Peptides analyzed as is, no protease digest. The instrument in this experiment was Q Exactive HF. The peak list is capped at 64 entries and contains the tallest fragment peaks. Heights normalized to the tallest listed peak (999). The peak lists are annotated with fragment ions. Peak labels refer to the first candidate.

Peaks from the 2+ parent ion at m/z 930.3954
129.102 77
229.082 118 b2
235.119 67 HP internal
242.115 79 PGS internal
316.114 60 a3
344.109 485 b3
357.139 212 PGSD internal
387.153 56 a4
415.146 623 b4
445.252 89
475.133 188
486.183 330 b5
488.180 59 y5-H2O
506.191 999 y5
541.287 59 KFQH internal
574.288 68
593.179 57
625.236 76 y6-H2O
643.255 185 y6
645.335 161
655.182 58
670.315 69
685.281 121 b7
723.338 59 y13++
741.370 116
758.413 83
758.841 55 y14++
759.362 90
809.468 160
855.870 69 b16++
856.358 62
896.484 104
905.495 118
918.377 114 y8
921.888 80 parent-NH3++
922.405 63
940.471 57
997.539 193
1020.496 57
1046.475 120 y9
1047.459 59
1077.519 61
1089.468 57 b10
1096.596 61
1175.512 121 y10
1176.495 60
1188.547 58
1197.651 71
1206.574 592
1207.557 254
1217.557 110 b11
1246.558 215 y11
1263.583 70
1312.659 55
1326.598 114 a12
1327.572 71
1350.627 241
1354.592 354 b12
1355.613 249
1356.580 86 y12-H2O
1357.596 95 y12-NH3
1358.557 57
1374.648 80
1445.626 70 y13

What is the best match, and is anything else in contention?
1) (ac)-GEDAAQAEKFQHPGSDM: 99%

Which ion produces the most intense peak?
The signal at m/z 506.191 corresponds to y5, namely the last 5 residues (PGSDM), charge 1+.

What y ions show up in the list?
y5, y6, y8, y9, y10, y11, y13 and y14.

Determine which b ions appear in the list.
b2, b3, b4, b5, b7, b10, b11, b12 and b16.

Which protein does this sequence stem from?
Caveolae-associated protein 2 (CAVIN2, O95810), residues 2 to 18.